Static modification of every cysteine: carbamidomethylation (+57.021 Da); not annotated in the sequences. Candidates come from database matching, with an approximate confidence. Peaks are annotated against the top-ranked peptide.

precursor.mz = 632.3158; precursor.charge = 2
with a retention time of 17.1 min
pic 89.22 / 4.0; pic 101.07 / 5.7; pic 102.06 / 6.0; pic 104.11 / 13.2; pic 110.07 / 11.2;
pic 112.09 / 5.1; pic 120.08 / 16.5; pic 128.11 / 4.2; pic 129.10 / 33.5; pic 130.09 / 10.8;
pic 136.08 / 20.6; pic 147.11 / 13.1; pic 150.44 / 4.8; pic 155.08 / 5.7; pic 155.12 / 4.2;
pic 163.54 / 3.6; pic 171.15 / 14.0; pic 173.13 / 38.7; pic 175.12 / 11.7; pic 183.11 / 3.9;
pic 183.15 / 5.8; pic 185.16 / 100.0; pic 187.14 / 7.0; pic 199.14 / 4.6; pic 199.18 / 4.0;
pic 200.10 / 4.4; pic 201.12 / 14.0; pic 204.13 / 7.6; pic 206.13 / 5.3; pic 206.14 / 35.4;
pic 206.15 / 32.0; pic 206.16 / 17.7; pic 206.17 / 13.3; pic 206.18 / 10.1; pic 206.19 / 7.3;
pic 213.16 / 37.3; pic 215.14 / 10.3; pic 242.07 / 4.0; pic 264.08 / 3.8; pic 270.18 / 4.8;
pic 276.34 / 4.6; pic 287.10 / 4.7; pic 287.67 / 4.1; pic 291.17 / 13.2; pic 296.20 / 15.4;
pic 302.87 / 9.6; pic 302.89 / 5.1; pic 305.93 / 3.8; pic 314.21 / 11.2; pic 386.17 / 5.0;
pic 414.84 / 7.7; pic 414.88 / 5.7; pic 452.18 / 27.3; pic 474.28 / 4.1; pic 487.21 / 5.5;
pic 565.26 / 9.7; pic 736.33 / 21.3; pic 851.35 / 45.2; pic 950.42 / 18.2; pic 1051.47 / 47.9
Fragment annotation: 147.11 -> y1, 204.13 -> y2, 291.17 -> y3, 736.33 -> y7, 851.35 -> y8, 950.42 -> y9, 1051.47 -> y10, 213.16 -> b2, 314.21 -> b3, 129.10 -> y1-H2O, 130.09 -> y1-NH3, 296.20 -> b3-H2O, 185.16 -> a2, 173.13 -> internal TV-CO, 183.11 -> internal TV-H2O, 187.14 -> internal IT-CO, 201.12 -> internal TV, 215.14 -> internal IT
Proposed peptides:
- VITVDGN[Deamidated]ICSGK, 50%
Measured neutral mass: 1262.617 Da

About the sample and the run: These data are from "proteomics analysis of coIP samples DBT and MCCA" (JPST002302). The sample material stems from Mus musculus. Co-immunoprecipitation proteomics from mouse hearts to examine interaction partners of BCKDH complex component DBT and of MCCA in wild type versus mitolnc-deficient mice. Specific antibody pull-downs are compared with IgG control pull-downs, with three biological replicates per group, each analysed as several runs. Recorded for this sample: treatment: anti-MCCA antibody pull-down. The proteins underwent trypsin digestion. Tandem mass spectra were obtained on Q Exactive by means of HCD fragmentation.